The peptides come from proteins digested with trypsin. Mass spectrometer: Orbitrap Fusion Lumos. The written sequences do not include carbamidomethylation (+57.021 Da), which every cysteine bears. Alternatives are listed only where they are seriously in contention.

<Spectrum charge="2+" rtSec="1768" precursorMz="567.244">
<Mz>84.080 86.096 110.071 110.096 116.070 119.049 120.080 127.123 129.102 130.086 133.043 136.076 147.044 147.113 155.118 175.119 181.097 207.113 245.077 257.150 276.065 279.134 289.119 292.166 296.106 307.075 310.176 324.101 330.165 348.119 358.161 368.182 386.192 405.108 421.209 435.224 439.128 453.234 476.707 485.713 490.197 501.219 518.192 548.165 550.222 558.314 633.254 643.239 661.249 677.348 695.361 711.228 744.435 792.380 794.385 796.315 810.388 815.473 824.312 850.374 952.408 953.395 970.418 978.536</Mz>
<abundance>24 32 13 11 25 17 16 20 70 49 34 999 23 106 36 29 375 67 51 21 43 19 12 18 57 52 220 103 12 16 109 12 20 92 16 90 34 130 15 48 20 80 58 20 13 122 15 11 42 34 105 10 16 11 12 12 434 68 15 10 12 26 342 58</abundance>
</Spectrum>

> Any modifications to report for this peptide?
Yes. The peptide carries the following: methylation on E6.

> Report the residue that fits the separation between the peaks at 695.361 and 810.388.
With a residue mass of 115.027, aspartate (D) matches the gap of 115.027.

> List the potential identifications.
1) YCDEIE[+14.0157]YK - very likely

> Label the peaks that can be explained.
84.080: immonium K-17; 86.096: immonium L/I; 129.102: y1-18; 130.086: y1-17; 133.043: immonium C(cam); 136.076: immonium Y; 147.113: y1; 245.077: DE internal; 257.150: IE[+14.0157] internal; 276.065: CD internal; 292.166: y2-18; 296.106: a2; 310.176: y2; 324.101: b2; 358.161: DEI internal; 368.182: EIE[+14.0157]-18 internal; 386.192: EIE[+14.0157] internal; 405.108: CDE internal; 435.224: y3-18; 439.128: b3; 453.234: y3; 476.707: y7-18^2; 485.713: y7^2; 501.219: DEIE[+14.0157] internal; 518.192: CDEI internal; 677.348: y5-18; 695.361: y5; 792.380: y6-18; 796.315: a6; 810.388: y6; 824.312: b6; 952.408: y7-18; 953.395: y7-17; 970.418: y7

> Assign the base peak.
It is immonium Y at m/z 136.076: the immonium ion of tyrosine.

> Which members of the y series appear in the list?
y1, y2, y3, y5, y6 and y7.

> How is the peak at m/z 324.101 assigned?
m/z 324.101 represents b2, namely the first 2 residues (YC), charge 1+.

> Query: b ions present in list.
b2, b3 and b6.